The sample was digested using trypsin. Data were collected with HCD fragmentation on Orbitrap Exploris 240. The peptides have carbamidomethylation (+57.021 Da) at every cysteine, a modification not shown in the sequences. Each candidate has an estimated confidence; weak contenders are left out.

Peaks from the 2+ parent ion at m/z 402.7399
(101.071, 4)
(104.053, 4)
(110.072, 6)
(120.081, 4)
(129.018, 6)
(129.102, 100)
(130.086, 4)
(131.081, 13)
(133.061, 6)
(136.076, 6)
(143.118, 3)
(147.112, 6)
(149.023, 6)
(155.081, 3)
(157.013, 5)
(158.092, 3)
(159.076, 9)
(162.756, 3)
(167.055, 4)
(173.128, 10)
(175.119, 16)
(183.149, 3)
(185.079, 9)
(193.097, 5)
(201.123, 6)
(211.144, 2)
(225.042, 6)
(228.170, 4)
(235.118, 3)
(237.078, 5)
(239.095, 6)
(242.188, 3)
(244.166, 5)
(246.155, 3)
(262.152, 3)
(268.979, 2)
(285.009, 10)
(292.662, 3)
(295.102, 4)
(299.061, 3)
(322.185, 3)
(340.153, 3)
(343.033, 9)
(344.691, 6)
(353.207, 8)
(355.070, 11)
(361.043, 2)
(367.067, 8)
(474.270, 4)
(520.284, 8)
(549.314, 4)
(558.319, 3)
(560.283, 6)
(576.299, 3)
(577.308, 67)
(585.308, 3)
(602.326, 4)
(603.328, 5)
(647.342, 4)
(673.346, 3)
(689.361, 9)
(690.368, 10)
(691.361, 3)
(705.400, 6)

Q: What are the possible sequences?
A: VKGPTFR (95%)

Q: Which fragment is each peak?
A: imm(F) = 120.08; y1-17 = 158.09; y1 = 175.12; b2-17 = 211.14; b2 = 228.17; y2 = 322.19; y6-17^2 = 344.69; y6^2 = 353.21; y4 = 520.28; y5-17 = 560.28; y5 = 577.31; y6 = 705.40

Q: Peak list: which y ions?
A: y1, y2, y4, y5 and y6.

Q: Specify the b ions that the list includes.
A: b2.

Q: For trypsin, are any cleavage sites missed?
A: 1 missed, following K2.